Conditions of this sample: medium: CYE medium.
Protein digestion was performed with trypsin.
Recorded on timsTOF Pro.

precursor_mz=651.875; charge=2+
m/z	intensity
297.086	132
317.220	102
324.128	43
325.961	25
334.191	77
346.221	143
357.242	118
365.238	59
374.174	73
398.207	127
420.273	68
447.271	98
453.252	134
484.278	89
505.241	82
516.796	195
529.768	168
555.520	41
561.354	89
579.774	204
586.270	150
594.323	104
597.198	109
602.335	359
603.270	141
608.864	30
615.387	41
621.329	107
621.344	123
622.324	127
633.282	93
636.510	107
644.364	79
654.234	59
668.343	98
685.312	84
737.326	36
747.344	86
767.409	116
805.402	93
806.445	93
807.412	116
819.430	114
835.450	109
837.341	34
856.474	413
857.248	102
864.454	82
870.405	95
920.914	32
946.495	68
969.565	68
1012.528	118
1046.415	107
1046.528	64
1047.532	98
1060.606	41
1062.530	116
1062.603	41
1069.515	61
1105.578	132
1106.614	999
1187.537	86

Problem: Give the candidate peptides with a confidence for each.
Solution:
* VPHIIEEQIPK: 0.99

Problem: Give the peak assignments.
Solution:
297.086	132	?
317.220	102	?
324.128	43	?
325.961	25	?
334.191	77	b3
346.221	143	?
357.242	118	?
365.238	59	?
374.174	73	?
398.207	127	?
420.273	68	?
447.271	98	b4
453.252	134	?
484.278	89	?
505.241	82	?
516.796	195	?
529.768	168	?
555.520	41	?
561.354	89	?
579.774	204	?
586.270	150	?
594.323	104	?
597.198	109	?
602.335	359	y10²⁺
603.270	141	?
608.864	30	?
615.387	41	?
621.329	107	?
621.344	123	?
622.324	127	?
633.282	93	?
636.510	107	?
644.364	79	?
654.234	59	?
668.343	98	?
685.312	84	?
737.326	36	?
747.344	86	?
767.409	116	?
805.402	93	?
806.445	93	?
807.412	116	?
819.430	114	?
835.450	109	?
837.341	34	?
856.474	413	y7
857.248	102	?
864.454	82	?
870.405	95	?
920.914	32	?
946.495	68	b8
969.565	68	y8
1012.528	118	?
1046.415	107	?
1046.528	64	?
1047.532	98	?
1060.606	41	?
1062.530	116	?
1062.603	41	?
1069.515	61	?
1105.578	132	?
1106.614	999	y9
1187.537	86	?

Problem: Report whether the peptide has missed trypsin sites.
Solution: No missed sites.